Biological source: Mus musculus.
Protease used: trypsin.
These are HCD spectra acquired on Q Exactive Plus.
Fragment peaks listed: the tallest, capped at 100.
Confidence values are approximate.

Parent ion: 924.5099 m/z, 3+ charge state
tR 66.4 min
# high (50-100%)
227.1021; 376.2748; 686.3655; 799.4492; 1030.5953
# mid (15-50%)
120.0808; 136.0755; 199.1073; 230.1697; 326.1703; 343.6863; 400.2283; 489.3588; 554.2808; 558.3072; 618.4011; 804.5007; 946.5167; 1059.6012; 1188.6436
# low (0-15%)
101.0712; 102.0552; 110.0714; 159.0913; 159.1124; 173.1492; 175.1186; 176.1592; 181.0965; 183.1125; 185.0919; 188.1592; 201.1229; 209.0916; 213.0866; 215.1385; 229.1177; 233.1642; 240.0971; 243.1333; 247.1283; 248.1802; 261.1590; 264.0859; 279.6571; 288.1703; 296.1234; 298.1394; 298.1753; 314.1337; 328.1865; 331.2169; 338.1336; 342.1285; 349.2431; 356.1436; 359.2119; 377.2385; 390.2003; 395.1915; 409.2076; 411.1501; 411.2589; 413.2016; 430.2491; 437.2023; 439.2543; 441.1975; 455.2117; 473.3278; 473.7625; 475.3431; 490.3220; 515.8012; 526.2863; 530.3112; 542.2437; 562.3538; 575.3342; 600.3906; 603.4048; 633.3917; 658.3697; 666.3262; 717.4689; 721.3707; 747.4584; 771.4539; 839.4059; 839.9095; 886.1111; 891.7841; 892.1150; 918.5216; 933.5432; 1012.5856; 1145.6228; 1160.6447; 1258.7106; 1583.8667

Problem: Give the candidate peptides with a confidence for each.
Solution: (tmt)-EAQQLFLEPEVLDPESVELK(tmt)
Match probability: 0.99

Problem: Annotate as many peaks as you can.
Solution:
* 376.2748 = y1
* 489.3588 = y2
* 618.4011 = y3
* 717.4689 = y4
* 804.5007 = y5
* 933.5432 = y6
* 1030.5953 = y7
* 515.8012 = y7 2+
* 1145.6228 = y8
* 1258.7106 = y9
* 1583.8667 = y12
* 359.2119 = b1
* 430.2491 = b2
* 558.3072 = b3
* 686.3655 = b4
* 799.4492 = b5
* 946.5167 = b6
* 1059.6012 = b7
* 1188.6436 = b8
* 600.3906 = y3-H2O
* 1012.5856 = y7-H2O
* 331.2169 = a1
* 530.3112 = a3
* 658.3697 = a4
* 771.4539 = a5
* 918.5216 = a6
* 1160.6447 = a8
* 185.0919 = int(DP-CO)
* 199.1073 = int(EP-CO)
* 201.1229 = int(EV-CO)
* 209.0916 = int(EP-H2O)
* 213.0866 = int(DP)
* 215.1385 = int(LE-CO)
* 227.1021 = int(EP)
* 229.1177 = int(EV)
* 233.1642 = int(LF-CO)
* 243.1333 = int(LE)
* 261.1590 = int(LF)
* 296.1234 = int(PES-H2O)
* 314.1337 = int(PES)
* 326.1703 = int(PEV)
* 328.1865 = int(VLD)
* 338.1336 = int(EPE-H2O)
* 342.1285 = int(DPE)
* 356.1436 = int(EPE)
* 390.2003 = int(FLE)
* 413.2016 = int(PESV)
* 439.2543 = int(PEVL)
* 455.2117 = int(EPEV)
* 542.2437 = int(PESVE)
* 554.2808 = int(PEVLD)
* 101.0712 = imm. Q
* 102.0552 = imm. E
* 120.0808 = imm. F
* 230.1697 = tag ion

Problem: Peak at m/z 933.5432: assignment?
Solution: m/z 933.5432 is assigned as y6, that is, the last 6 residues (ESVELK), charge 1+.

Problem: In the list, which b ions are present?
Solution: b1, b2, b3, b4, b5, b6, b7 and b8.